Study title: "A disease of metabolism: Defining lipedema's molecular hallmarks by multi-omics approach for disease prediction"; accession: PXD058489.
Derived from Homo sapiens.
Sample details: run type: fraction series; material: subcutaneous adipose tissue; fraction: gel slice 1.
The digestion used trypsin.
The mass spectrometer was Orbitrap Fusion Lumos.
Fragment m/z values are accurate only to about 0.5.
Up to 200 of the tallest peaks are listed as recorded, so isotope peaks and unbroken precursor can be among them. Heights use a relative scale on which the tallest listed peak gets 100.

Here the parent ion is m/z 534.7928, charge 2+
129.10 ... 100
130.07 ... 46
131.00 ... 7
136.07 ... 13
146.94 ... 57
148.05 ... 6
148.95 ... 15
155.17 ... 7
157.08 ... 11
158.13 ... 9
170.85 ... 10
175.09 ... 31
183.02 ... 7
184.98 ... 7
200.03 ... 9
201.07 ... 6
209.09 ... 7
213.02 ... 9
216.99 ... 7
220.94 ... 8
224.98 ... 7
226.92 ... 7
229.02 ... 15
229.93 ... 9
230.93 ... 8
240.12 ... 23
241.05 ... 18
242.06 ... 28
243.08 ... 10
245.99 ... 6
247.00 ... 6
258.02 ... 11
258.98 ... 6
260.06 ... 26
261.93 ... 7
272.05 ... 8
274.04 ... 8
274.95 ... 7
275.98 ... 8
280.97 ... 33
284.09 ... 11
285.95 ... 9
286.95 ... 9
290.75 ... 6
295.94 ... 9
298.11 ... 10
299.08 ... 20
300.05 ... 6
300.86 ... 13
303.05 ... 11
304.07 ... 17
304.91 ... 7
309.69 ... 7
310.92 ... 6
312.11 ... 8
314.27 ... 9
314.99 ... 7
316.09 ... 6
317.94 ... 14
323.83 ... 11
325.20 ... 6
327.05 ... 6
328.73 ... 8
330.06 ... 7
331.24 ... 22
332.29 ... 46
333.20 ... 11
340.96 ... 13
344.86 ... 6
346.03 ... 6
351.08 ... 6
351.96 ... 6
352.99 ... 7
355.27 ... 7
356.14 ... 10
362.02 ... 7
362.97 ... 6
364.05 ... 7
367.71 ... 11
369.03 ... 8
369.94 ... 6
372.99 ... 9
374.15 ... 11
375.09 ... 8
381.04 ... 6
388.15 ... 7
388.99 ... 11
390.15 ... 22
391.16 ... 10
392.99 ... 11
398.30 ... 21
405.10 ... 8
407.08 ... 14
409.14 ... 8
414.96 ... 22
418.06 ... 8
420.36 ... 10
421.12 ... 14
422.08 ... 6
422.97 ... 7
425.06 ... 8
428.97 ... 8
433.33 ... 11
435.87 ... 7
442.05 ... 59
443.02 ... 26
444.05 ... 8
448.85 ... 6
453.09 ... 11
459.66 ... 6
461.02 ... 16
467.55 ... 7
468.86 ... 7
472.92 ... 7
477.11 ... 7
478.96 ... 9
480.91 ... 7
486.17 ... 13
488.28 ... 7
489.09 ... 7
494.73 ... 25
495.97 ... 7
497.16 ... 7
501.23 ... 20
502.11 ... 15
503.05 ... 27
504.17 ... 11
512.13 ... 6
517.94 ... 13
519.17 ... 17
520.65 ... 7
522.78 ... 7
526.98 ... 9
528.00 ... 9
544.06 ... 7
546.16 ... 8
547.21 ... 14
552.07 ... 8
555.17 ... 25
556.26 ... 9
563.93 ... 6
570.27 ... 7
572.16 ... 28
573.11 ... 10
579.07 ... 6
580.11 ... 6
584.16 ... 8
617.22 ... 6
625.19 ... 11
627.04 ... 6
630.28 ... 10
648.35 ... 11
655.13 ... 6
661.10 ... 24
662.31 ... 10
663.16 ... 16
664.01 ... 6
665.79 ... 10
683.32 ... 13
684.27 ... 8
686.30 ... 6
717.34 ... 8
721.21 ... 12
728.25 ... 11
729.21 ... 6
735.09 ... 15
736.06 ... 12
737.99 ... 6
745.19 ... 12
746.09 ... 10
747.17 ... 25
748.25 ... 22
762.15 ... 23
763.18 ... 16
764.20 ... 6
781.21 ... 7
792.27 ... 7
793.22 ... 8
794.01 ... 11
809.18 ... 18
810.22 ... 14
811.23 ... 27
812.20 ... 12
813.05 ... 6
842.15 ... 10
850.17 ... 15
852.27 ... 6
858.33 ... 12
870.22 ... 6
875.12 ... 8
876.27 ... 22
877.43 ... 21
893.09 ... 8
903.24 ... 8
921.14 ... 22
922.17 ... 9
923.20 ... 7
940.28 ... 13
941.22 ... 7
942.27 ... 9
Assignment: KEYM(ox)GLAIK
Estimated confidence: 99%
Molecular formula: C48H81N11O14S; Theoretical neutral mass: 1067.5685 Da; Matched intensity: 16%; Backbone bonds with an ion: 8 of 8; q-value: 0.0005; Taxon: Homo sapiens; Measured neutral mass: 1067.571 Da
Assigned peaks: 129.10 [y1-H2O] | 146.94 [y1] | 811.23 [y7] | 260.06 [y2] | 331.24 [y3] | 501.23 [y5] | 809.18 [b7] | 421.12 [b3] | 940.28 [y8] | 136.07 [imm(Y)] | 721.21 [b6-NH3] | 812.20 [y7 iso1] | 625.19 [b5] | 648.35 [y6] | 392.99 [a3] | 258.02 [b2] | 792.27 [b7-NH3] | 941.22 [y8 iso1]